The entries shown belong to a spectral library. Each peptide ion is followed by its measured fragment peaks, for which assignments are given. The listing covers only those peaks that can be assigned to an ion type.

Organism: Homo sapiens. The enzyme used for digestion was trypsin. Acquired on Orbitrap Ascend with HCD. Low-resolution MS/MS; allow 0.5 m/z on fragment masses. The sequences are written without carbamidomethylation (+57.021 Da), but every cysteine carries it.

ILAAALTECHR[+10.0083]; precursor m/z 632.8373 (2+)
185.1 14 y1
199.2 52 a2
227.2 41 b2
298.2 38 b3
322.3 8 y2
341.4 8 a4
369.3 7 b4
448.7 11 y7^2+
464.3 11 y3-H2O
482.2 15 y3
484.2 14 y8^2+
576.3 19 y10^2+
611.3 26 y4
623.9 11 precursor-H2O^2+
712.4 55 y5
713.4 5 y5 13C
825.5 56 y6
879.4 7 y7-NH3
896.5 68 y7
967.4 51 y8
1020.5 15 y9-H2O
1038.5 100 y9
Confidence in the match: 0.99

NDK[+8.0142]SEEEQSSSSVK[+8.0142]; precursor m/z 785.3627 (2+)
137.2 23 y1-H2O
155.1 19 y1
349.1 26 b3-NH3
515.4 18 y5
602.3 29 y6
670.9 100 y12^2+
730.6 44 y7
776.4 21 precursor-H2O^2+
840.2 20 b7
859.5 27 y8
968.3 19 b8
988.7 46 y9
1117.4 18 y10
1204.4 93 y11
Confidence in the match: 0.99

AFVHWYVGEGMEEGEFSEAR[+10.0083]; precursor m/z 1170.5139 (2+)
185.1 15 y1
427.3 24 a4
455.3 70 b4
472.1 15 y4
613.3 31 a5
626.6 13 y11^2+
641.3 43 b5
776.4 27 a6
804.4 39 b6
805.6 13 b6 13C
903.5 30 b7
934.5 31 y8
1011.8 33 y17^2+
1061.5 13 a9 or y18^2+
1128.7 19 b10-H2O
1161.7 16 precursor-H2O^2+
1251.5 31 y11
1437.6 63 y13
1536.6 46 y14
1699.6 100 y15
1885.7 44 y16
1886.7 13 y16 13C
Confidence in the match: 0.99

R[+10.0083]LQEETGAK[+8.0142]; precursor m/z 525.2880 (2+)
137.2 100 y1-H2O
155.2 51 y1
226.2 24 y2
283.2 19 y3
384.2 29 y4
408.3 19 b3
516.2 53 precursor-H2O^2+
537.3 17 b4
666.4 44 b5
749.5 13 b6-H2O
767.3 15 b6
796.4 14 a7
806.6 13 b7-H2O
824.4 61 b7
867.5 74 a8
895.5 99 b8
Confidence in the match: 0.99

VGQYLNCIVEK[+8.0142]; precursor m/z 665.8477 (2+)
129.1 25 a2
136.1 18 immonium Y
137.0 34 y1-H2O
155.1 27 y1
157.1 19 b2
266.1 19 y2-H2O
284.1 23 y2
285.1 53 b3
383.3 32 y3
496.4 18 y4
770.4 100 y6
771.4 30 y6 13C
883.5 99 y7
1046.6 92 y8
1174.7 15 y9
1231.6 25 y10
Confidence in the match: 0.99

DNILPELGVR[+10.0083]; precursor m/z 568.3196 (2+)
185.0 15 y1
202.1 5 a2
212.0 7 b2-H2O
213.1 10 b2-NH3
230.1 46 b2
315.1 7 a3
325.2 3 b3-H2O
340.6 13 y6^2+
343.1 20 b3
454.3 11 y4
456.2 4 b4
583.4 6 y5
662.4 3 y6-H2O
680.5 100 y6
681.5 4 y6 13C
775.5 3 y7-H2O
793.6 34 y7
906.6 8 y8
951.5 12 b9
Confidence in the match: 0.99